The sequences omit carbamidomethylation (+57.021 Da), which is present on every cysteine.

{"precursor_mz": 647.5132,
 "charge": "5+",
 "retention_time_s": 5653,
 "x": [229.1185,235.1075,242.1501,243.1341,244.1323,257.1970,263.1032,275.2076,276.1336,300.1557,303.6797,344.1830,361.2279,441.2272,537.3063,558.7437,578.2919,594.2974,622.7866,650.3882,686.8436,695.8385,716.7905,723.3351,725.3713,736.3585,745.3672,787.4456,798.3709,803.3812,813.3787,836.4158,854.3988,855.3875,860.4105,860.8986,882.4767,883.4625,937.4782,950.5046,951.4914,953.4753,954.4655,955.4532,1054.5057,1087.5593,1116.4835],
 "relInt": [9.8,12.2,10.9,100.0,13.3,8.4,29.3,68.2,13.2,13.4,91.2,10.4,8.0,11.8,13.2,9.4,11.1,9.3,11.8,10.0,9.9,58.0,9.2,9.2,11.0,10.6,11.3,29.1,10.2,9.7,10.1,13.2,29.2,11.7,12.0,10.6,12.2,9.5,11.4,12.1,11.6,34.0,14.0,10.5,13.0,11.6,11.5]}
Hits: {"IETPTLEHFEVFADDVSSEHYHLFDKK": "good"}
Molecular formula: C148H213N35O47; Monoisotopic mass: 3232.5353 Da; Matched intensity: 52%; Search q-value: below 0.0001; Protein match: ATP phosphoribosyltransferase regulatory subunit (hisZ, Q8DTQ5); Protein positions: 40-66; Neutral mass: 3232.530 Da
Annotated peaks: y2 = 275.2076 | y4 = 537.3063 | y5 = 650.3882 | y6 = 787.4456 | y7 = 950.5046 | y8 = 1087.5593 | y11++ = 695.8385 | y12++ = 745.3672 | y14++ = 860.4105 | b2 = 243.1341 | b3 = 344.1830 | b4 = 441.2272 | y2-H2O = 257.1970 | y11-H2O++ = 686.8436 | y12-H2O++ = 736.3585 | int. EV = 229.1185 | int. FD-CO = 235.1075 | int. FD = 263.1032 | int. TPT = 300.1557 | int. PTLEH = 578.2919

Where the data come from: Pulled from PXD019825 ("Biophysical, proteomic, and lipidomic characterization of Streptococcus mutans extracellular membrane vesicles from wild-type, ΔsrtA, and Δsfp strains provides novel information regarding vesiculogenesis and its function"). Organism(s): Streptococcus mutans serotype C. The sample: material: cytoplasmic membrane; medium: Terleckyj defined medium; genotype: wild type. Protein digestion was performed with trypsin. The instrument was Q Exactive HF.